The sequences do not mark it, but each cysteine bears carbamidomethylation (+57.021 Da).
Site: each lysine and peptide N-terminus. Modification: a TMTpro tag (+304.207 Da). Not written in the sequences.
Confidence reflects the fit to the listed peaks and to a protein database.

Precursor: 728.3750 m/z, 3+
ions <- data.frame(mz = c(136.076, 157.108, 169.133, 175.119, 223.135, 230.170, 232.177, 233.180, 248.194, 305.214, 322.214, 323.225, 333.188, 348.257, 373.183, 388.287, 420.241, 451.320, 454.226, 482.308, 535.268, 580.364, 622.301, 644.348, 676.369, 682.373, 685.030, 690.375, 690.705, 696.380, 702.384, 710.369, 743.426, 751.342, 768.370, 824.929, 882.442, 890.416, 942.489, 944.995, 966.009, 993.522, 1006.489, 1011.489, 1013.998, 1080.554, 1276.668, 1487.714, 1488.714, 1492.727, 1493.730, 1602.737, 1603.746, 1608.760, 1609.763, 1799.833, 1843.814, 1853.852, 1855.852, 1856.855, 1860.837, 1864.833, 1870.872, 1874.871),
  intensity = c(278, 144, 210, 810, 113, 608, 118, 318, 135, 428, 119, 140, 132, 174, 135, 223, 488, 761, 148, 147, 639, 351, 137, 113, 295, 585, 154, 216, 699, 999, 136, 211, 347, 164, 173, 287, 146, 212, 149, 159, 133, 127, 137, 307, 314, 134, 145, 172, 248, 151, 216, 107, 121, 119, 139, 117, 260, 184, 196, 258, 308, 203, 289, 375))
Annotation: 136.08 (imm Y), 305.21 (cleaved tag), 373.18 (SER internal), 420.24 (b(1)), 451.32 (y(1)), 454.23 (b(5)^2+), 535.27 (b(2)), 580.36 (y(2)), 622.30 (b(3)), 743.43 (y(3)), 751.34 (b(4)), 824.93 (y(11)^2+), 882.44 (y(12)^2+), 890.42 (b(5)-NH3), 993.52 (y(5)), 1080.55 (y(6)), 1276.67 (y(8)), 1603.75 (b(11))
Suggested sequence: DDSERPVSSYYEK, 99%
Modifications: only the fixed ones
Theoretical neutral mass: 2182.1039 Da
Bond coverage: 10 of 12
Precursor neutral mass: 2182.103 Da
Residues the ladder does not order: P6-V7, S9-Y10

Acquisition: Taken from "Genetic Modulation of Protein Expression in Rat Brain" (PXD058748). The origin of the sample is Rattus norvegicus. Conditions of this sample: material: whole brain. Digest: trypsin. The fragmentation method was HCD, and the measurements were made on Orbitrap Fusion.